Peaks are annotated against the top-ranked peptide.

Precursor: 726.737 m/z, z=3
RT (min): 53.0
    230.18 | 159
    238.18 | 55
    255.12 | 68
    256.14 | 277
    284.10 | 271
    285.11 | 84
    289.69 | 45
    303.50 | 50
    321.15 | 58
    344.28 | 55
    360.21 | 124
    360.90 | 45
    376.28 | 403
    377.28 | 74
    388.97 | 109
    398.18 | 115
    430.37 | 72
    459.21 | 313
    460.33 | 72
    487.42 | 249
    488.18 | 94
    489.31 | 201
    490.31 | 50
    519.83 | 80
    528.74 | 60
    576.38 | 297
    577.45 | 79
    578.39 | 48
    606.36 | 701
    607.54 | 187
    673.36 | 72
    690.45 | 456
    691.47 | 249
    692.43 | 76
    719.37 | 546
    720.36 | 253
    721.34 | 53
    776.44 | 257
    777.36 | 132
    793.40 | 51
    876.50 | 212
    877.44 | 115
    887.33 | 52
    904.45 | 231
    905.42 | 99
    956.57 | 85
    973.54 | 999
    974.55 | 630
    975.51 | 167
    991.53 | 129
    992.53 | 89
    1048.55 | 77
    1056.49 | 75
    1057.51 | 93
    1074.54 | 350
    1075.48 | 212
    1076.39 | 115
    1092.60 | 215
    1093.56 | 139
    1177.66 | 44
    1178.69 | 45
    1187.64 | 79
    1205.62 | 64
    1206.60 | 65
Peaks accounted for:
376.28 → y1
489.31 → y2
576.38 → y3
690.45 → y4
876.50 → y5
973.54 → y6
344.28 → b1
459.21 → b2
230.18 → b2++
606.36 → b3
719.37 → b4
360.21 → b4++
776.44 → b5
904.45 → b6
991.53 → b7
1092.60 → b8
1205.62 → b9
673.36 → y4-NH3
956.57 → y6-NH3
887.33 → b6-NH3
1074.54 → b8-H2O
487.42 → y6++ or b7-H2O++
377.28 → y1 isotope
460.33 → b2 isotope
490.31 → y2 isotope
577.45 → y3 isotope
607.54 → b3 isotope
691.47 → y4 isotope
720.36 → b4 isotope
777.36 → b5 isotope
877.44 → y5 isotope
905.42 → b6 isotope
974.55 → y6 isotope
992.53 → b7 isotope
1075.48 → b8-H2O isotope
1093.56 → b8 isotope
Putative peptide: [TMT6plex]-NDFIGQSTIPWNSLK[TMT6plex]
Confidence: 0.99
Runners-up: none in contention
Modified residues: a TMT 6/10/11-plex tag on the N-terminus and a TMT 6/10/11-plex tag on K15; Calculated mass: 2177.1886 Da; Matched intensity: 78%; Bonds covered: 14 of 14; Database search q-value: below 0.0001; From protein: 1-phosphatidylinositol 4,5-bisphosphate phosphodiesterase delta-1 (Plcd1, Q8R3B1); Location: 713-727; Protein's organism: Mus musculus; Observed mass: 2177.189 Da; Residues whose order the peaks leave open: none

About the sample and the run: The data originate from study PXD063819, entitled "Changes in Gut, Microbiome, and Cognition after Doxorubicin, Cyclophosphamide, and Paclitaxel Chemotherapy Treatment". The sample was sourced from Mus musculus. Protein digestion was performed with trypsin. The experiment used Orbitrap Eclipse as its mass spectrometer. Fragments were measured at unit resolution, so match them within 0.5 m/z.